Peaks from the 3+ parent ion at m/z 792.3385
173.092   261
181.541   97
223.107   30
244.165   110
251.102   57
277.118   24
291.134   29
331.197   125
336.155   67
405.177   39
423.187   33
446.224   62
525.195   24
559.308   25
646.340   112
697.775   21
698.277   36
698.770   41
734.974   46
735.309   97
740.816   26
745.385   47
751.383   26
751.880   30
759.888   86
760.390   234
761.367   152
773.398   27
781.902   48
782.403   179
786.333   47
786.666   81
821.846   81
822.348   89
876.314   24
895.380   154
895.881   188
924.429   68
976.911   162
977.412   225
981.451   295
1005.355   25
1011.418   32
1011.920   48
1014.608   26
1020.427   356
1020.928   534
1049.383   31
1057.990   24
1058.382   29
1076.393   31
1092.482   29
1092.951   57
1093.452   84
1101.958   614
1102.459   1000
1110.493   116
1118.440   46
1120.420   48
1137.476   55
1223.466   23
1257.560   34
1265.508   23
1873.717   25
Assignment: TAYSYFYEAFEGYDSIDSPK + a sodium ion in place of a proton (+21.982 Da) (site open) 0.90
Taxon: Homo sapiens
Marked peaks:
b2: 173.092
YS-CO internal: 223.107
y2: 244.165
YS internal: 251.102
FE internal: 277.118
y3: 331.197
b3: 336.155
b4-H2O: 405.177
b4: 423.187
y4: 446.224
y5: 559.308
y6: 646.340
y18 3+: 734.974
y18 3+ 13C: 735.309
y7: 761.367
prec-H2O 3+: 786.333
prec-NH3 3+: 786.666
y14 2+: 821.846
y14 2+ 13C: 822.348
y15 2+: 895.380
y15 2+ 13C: 895.881
y8: 924.429
y16 2+: 976.911
y16 2+ 13C: 977.412
y9: 981.451
y17-H2O 2+: 1011.418
y17-NH3 2+: 1011.920
y17 2+: 1020.427
y17 2+ 13C: 1020.928
y10-H2O: 1092.482
y18-H2O 2+: 1092.951
y18-H2O 2+ 13C: 1093.452
y18 2+: 1101.958
y18 2+ 13C: 1102.459
y10: 1110.493
b9: 1118.440
y19 2+: 1137.476
y11: 1257.560
b10: 1265.508

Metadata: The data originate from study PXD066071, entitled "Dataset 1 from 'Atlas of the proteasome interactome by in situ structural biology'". The biological source of the sample is Homo sapiens. Recorded for this sample: treatment: in situ SDA crosslinking with UV; fraction: SEC fraction 8. Digest: trypsin. Source instrument: Orbitrap Eclipse.